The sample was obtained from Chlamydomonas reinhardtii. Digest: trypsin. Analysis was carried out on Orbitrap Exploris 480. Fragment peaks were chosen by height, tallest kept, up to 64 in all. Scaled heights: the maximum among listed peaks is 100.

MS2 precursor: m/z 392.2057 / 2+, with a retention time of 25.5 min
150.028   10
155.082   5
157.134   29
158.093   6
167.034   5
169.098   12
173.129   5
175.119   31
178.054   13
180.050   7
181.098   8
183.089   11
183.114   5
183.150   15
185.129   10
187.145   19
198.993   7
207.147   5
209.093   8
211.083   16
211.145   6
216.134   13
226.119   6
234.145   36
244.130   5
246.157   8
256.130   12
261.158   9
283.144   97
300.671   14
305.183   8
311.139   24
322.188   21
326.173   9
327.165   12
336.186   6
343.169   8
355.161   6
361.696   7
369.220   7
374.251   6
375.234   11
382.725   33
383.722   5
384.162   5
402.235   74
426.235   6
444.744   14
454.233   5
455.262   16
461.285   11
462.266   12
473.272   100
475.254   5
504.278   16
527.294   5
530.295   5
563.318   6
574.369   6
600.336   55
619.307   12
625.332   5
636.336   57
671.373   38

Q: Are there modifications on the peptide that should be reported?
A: None to report.

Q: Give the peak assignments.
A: 234.145: y(2), 305.183: y(3), 402.235: y(4), 473.272: y(5), 636.336: y(6), 311.139: b(2), 216.134: y(2)-H2O, 455.262: y(5)-H2O, 619.307: y(6)-NH3, 283.144: a(2), 169.098: int. AP, 256.130: int. PAS, 327.165: int. APAS

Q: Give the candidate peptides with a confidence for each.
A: FYAPASK [firm]

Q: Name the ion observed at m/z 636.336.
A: Peak m/z 636.336 -> y(6): the last 6 residues (YAPASK), charge 1+.